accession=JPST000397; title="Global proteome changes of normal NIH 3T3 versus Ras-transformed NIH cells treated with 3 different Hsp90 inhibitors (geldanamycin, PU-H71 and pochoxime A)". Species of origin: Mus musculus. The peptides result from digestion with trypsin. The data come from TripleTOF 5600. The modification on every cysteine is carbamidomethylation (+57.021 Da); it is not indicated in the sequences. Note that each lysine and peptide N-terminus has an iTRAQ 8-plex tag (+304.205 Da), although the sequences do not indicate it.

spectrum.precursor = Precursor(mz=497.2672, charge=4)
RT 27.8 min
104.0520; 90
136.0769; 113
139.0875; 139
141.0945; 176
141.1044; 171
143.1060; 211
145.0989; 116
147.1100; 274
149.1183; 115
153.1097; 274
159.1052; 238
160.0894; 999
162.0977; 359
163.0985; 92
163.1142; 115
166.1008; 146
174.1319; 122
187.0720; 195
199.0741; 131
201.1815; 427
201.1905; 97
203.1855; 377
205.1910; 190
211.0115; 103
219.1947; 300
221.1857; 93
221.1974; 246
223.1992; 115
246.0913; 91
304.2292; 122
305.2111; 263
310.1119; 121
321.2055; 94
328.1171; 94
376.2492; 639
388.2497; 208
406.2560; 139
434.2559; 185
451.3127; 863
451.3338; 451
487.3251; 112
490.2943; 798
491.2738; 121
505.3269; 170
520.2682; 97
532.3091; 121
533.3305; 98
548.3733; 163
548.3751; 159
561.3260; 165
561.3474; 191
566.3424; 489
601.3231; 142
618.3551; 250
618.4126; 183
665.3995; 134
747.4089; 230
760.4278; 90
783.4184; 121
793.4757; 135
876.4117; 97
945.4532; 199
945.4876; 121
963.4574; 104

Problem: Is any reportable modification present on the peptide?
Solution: No, none.

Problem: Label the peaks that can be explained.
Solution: 104.0520 is Imm-M, 305.2111 is tag ion, 376.2492 is b1, 451.3127 is y1, 490.2943 is b2, 533.3305 is a3, 561.3260 is b3, 566.3424 is y2, 601.3231 is b4-17, 618.3551 is b4, 793.4757 is y4, 945.4532 is b7-18, 963.4574 is b7

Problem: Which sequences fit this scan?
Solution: ANAGEESVMNLDK - almost certain

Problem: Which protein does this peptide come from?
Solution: Succinate dehydrogenase [ubiquinone] flavoprotein subunit, mitochondrial (Sdha, Q8K2B3), residues 486 to 498.

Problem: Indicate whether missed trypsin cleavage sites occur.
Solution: No missed sites.